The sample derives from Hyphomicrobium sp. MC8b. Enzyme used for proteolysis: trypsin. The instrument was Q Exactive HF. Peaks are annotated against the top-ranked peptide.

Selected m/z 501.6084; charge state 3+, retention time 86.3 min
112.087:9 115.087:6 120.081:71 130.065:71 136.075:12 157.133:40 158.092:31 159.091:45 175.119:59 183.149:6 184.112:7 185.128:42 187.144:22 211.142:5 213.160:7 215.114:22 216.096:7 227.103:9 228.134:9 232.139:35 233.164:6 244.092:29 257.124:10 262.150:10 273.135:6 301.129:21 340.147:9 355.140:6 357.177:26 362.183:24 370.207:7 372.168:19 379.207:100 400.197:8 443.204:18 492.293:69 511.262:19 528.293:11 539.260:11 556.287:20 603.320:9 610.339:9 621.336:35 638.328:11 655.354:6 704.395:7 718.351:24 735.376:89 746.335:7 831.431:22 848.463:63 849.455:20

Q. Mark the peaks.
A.
ion	m/z
immonium R-NH3	112.087
immonium F	120.081
a2	157.133
y1-NH3	158.092
immonium W	159.091
y1	175.119
b2	185.128
VI internal	213.160
y2-NH3	215.114
NE-CO internal	216.096
IN internal	228.134
y2	232.139
NE internal	244.092
AAN internal	257.124
NW-CO internal	273.135
NW internal	301.129
INE internal	357.177
y3-NH3	362.183
b4	370.207
ANW internal	372.168
y3	379.207
NWV internal	400.197
AANW internal	443.204
y4	492.293
a5	528.293
b5-NH3	539.260
b5	556.287
y5-H2O	603.320
y5	621.336
b6-NH3	638.328
b6	655.354
y6-NH3	718.351
y6	735.376
y7-NH3	831.431
y7	848.463

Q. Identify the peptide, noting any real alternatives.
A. LAANWVINELFGR
Estimated probability: 99%